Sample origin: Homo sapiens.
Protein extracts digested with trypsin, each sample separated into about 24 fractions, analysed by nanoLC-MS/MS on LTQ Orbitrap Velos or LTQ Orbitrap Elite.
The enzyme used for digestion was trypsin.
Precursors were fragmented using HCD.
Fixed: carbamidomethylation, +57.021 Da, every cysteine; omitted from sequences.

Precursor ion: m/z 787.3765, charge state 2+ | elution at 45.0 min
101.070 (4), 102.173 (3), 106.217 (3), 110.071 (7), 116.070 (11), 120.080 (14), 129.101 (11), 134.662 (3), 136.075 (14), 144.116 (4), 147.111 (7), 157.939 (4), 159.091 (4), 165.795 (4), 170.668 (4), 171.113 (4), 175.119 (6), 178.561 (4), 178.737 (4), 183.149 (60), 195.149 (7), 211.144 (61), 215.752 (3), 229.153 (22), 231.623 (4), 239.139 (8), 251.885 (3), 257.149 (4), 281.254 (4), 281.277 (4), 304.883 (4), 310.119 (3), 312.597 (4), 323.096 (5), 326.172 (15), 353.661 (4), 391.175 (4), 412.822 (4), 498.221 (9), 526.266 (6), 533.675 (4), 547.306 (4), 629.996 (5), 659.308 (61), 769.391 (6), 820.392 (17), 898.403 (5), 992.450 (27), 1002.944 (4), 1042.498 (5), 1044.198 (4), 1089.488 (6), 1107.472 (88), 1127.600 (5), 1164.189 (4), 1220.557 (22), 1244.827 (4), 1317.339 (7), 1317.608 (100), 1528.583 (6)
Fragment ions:
175.119: y_1
526.266: y_4
820.392: y_6
992.450: y_8
1107.472: y_9
1220.557: y_10
1317.608: y_11
659.308: y_11(2+)
257.149: b_2
239.139: b_2-H2O
116.070: a_1
229.153: a_2
183.149: int IP-CO
211.144: int IP
326.172: int PID
498.221: int PIDGD
120.080: imm. F
136.075: imm. Y
Assignment: [Acetyl]-TIPIDGDFFSYTR, secure
Mods: acetylation on the N-terminus
Formula: C73H104N16O23
Calculated monoisotopic mass: 1572.7460 Da
Precursor mass error: -4.8 ppm
Cleavages seen: 7 of 12
Protein: Aldehyde dehydrogenase, mitochondrial (ALDH2, P05091)
Organism: Homo sapiens
Order not shown by the fragments: T1-I2, G6-D7, S10-T12